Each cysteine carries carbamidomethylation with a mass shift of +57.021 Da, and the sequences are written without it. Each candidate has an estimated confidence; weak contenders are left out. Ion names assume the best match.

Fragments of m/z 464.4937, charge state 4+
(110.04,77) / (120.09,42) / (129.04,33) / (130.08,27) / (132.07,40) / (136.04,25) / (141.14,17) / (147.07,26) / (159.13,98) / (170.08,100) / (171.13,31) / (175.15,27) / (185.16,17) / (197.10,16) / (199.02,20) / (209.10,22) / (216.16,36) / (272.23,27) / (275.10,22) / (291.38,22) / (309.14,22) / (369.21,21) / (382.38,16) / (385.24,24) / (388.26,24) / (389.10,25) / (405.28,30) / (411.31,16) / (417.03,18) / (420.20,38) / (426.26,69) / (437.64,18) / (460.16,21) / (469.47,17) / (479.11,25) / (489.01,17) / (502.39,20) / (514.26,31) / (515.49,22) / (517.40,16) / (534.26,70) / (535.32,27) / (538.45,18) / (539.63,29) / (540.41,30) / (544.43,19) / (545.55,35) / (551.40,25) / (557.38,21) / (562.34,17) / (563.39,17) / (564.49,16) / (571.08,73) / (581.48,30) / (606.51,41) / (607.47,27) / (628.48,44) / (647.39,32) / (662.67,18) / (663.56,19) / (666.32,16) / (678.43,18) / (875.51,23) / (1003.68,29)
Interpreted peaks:
147.07 → y_1 +K
420.20 → y_3 +CL
534.26 → y_4 +N
647.39 → y_5 +L
875.51 → y_7 +DI
1003.68 → y_8 +K
502.39 → y_8++
571.08 → y_9++ +H
606.51 → y_10++ +A
129.04 → y_1-H2O
385.24 → b_3-H2O
514.26 → y_13+++ or b_4-NH3
460.16 → p-H2O++++
110.04 → imm H
159.13 → imm W
535.32 → y_4 iso1
Sequence: WESQIAHKDILNCLK (0.99)
Modified residues: only the fixed ones
Formula: C82H131N23O24S
Calculated mass: 1853.9458 Da
Error: -0.1 ppm
Share of listed intensity explained: 35%
Cleavages seen: 8 of 14
Protein match: Uncharacterized protein (TGME49_268830, S8F0X4)
Protein positions: 67-81

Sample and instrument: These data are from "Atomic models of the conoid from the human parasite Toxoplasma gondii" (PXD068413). Sampled organism(s): Toxoplasma gondii. The digesting enzyme was trypsin. MS/MS acquired on Orbitrap Eclipse. Fragment m/z values are accurate only to about 0.5.